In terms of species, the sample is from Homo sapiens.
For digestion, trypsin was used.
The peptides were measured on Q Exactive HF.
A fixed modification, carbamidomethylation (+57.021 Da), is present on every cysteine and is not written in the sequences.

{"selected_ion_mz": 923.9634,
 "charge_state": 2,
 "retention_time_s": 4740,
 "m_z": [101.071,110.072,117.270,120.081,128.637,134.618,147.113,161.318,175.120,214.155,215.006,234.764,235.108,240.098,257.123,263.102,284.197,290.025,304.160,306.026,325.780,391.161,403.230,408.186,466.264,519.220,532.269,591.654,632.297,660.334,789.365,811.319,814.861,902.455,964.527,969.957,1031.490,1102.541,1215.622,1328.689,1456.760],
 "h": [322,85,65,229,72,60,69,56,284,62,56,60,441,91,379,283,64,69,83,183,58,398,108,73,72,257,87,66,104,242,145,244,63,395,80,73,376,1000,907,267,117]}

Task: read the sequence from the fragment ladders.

Converting the precursor at m/z 923.9634 (2+) to neutral mass gives 1845.912 Da.

y ions in order from the C-terminus, measured from water plus a proton (19.018):
y1 175.120: +156.102 = R
y2 304.160: +129.040 = E
y3 403.230: +99.070 = V
y4 532.269: +129.039 = E
y5 660.334: +128.065 = Q
y6 789.365: +129.031 = E
y7 902.455: +113.090 = L/I
y8 1031.490: +129.035 = E
y9 1102.541: +71.051 = A
y10 1215.622: +113.081 = L/I
y11 1328.689: +113.067 = L/I
y12 1456.760: +128.071 = Q
Interval from the last y ion to the full peptide (MH+): 390.16 = a gap, left open

Beginning at a proton (1.007), read the b ions from the N-terminus:
b2 263.102: +262.095 = a gap, perhaps D + F, or M + M
b3 391.161: +128.059 = Q
b4 519.220: +128.059 = Q
b5 632.297: +113.077 = L/I

From these steps alone: [262.095 Da]QQLLAELEQEVER. Leu and Ile weigh the same, so both are written L.

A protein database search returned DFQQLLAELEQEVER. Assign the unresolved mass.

Gap 262.095 -> DF (262.095)
Calculated mass 1845.911 Da; observed 1845.912 Da.

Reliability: 99%
Ion assignments:
- 175.120: y1+
- 304.160: y2+
- 403.230: y3+
- 532.269: y4+
- 660.334: y5+
- 789.365: y6+
- 902.455: y7+
- 1031.490: y8+
- 1102.541: y9+
- 1215.622: y10+
- 1328.689: y11+
- 1456.760: y12+
- 263.102: b2+
- 391.161: b3+
- 519.220: b4+
- 632.297: b5+
- 235.108: a2+
- 257.123: internal-QQ
- 101.071: imm Q
- 120.081: imm F